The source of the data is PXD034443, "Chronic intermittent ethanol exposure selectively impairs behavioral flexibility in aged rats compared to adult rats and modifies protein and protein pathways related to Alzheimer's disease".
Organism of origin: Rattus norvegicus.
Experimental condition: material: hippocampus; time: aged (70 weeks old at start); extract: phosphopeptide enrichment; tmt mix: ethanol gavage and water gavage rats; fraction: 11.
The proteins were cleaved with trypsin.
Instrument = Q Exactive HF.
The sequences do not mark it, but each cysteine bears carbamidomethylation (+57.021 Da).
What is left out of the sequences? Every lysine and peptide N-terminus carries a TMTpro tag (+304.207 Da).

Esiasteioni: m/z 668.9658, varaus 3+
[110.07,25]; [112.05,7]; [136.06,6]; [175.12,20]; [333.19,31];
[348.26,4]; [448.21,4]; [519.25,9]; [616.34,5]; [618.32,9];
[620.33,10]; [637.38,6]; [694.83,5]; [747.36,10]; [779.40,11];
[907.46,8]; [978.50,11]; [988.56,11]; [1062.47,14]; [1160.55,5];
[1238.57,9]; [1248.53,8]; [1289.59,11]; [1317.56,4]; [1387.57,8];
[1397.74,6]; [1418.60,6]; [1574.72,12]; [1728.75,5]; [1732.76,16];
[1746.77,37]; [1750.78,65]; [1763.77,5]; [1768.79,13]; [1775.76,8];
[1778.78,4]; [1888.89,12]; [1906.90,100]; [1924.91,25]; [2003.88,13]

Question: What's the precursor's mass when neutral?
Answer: 2003.876 Da, where the mass equals 3 times (m/z − 1.00728).

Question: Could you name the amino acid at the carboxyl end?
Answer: The residue is arginine (R).

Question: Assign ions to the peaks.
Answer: 175.12 = y1+ +R; 333.19 = y3+ +SA; 448.21 = y4+ +D; 519.25 = y5+ +A; 618.32 = y6+ +V; 747.36 = y7+ +E; 1062.47 = y10+ +GEE; 1248.53 = y12+ +GE; 1387.57 = b9+; 1317.56 = y13-H3PO4+; 1160.55 = b8-H3PO4+; 1289.59 = b9-H3PO4+; 694.83 = b10-H3PO4++; 1574.72 = b12-H3PO4+

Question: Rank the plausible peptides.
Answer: RES[Phospho]GEGEEEVADSAR, probability 99%